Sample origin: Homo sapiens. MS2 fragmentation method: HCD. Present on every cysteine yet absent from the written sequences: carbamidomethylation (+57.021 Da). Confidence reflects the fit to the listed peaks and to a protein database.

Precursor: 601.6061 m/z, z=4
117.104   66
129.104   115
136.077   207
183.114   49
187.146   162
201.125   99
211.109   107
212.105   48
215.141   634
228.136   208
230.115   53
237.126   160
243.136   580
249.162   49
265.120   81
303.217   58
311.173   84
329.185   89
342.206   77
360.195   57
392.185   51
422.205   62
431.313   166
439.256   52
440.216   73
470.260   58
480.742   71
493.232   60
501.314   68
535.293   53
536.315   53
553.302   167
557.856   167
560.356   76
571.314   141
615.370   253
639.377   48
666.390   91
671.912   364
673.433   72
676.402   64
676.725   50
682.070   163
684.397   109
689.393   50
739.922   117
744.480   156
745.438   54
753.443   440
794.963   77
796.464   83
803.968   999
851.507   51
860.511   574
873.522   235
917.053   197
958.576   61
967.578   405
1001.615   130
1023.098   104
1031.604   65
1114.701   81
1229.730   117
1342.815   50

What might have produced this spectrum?
IEVQTLITYIDLKEALEKRK, 0.99

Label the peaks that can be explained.
803.968 y13²⁺, 215.141 a2, 243.136 b2, 860.511 y14²⁺, 753.443 y12²⁺, 967.578 y16²⁺, 671.912 y11²⁺, 615.370 y10²⁺, 873.522 y7, 228.136 int. VQ, 136.077 imm Y, 917.053 y15²⁺, 553.302 b5-H2O, 557.856 y9²⁺, 431.313 y3, 237.126 int. TY-CO, 744.480 y6, 571.314 b5, 1001.615 y8, 1229.730 y10, 129.104 y1-H2O, 684.397 b6, 1023.098 y17-NH3²⁺, 666.390 b6-H2O, 329.185 int. VQT, 311.173 int. VQT-H2O, 265.120 int. TY, 1114.701 y9, 342.206 b3, 794.963 y13-H2O²⁺, 560.356 y4, 501.314 y8²⁺, 1031.604 y17²⁺, 958.576 y16-H2O²⁺, 493.232 int. TYID, 303.217 y2, 470.260 b4, 536.315 y13³⁺, 230.115 int. QT, 392.185 int. YID, 851.507 y14-H2O²⁺, 1342.815 y11, 212.105 int. QT-H2O